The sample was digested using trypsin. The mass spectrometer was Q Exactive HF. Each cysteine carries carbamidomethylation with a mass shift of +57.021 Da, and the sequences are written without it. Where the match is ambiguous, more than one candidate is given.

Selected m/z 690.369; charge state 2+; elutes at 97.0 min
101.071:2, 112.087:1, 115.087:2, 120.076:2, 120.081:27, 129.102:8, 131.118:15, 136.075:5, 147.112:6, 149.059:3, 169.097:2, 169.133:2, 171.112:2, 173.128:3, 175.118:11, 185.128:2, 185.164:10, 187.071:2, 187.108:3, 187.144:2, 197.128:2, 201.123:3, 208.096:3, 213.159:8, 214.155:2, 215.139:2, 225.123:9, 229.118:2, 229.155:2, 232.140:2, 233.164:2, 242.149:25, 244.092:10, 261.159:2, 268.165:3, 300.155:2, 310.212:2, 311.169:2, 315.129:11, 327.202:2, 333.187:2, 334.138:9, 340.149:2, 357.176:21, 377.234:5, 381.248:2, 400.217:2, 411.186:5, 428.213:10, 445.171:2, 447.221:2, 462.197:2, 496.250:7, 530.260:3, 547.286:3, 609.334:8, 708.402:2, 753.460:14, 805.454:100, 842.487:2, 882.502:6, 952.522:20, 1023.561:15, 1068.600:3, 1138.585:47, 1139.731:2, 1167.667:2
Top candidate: LQDAFPVLYTGR (99%)
Modifications: none | Chemical formula: C64H98N16O18 | Cleavages seen: 10 of 11 | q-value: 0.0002
Ion assignments:
- 101.071: immonium Q
- 112.087: immonium R-NH3
- 120.081: immonium F
- 136.075: immonium Y
- 169.133: internal-PV-CO
- 175.118: y1
- 185.164: internal-VL-CO
- 187.071: internal-DA
- 197.128: internal-PV
- 213.159: internal-VL
- 214.155: a2
- 225.123: b2-NH3
- 232.140: y2
- 242.149: b2
- 244.092: internal-QD
- 310.212: internal-PVL
- 315.129: internal-QDA
- 333.187: y3
- 334.138: internal-DAF
- 340.149: b3-NH3
- 357.176: b3
- 400.217: a4
- 411.186: b4-NH3
- 428.213: b4
- 462.197: internal-QDAF
- 496.250: y4
- 609.334: y5
- 708.402: y6
- 805.454: y7
- 952.522: y8
- 1023.561: y9
- 1138.585: y10